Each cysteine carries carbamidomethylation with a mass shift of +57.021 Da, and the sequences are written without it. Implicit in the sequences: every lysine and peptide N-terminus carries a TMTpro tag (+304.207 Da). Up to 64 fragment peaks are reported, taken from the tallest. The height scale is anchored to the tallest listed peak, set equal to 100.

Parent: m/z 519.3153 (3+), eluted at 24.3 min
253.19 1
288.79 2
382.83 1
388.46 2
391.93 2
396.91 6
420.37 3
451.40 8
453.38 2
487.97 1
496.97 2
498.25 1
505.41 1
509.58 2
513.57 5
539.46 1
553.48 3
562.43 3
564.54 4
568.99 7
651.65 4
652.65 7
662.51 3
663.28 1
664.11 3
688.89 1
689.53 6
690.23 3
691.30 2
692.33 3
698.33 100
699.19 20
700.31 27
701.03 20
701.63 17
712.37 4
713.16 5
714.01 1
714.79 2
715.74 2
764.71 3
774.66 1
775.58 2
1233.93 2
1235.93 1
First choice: DRSELSLK
Confidence in the match: fairly high
Calculated monoisotopic mass: 1554.9227 Da
Mass error: +0.9 ppm
Matched intensity: 16%
Cleavages seen: 5 of 7
Protein: Proto-oncogene vav (VAV1, P15498)
Protein positions: 797-804
Residues whose order the peaks leave open: R2-E4
Interpreted peaks:
396.91 b4++
420.37 b1
451.40 y1
496.97 b6++
513.57 precursor-H2O+++
553.48 b7++
564.54 y2
568.99 y7++
651.65 y3
764.71 y4
775.58 b4-NH3

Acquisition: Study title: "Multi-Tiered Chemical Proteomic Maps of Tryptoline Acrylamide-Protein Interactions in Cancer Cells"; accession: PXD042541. Sample organism: Homo sapiens. Sample conditions: strain: Ramos; material: cells. Digested with trypsin. Method used for fragmentation: CID. Low-resolution MS/MS; allow 0.5 m/z on fragment masses.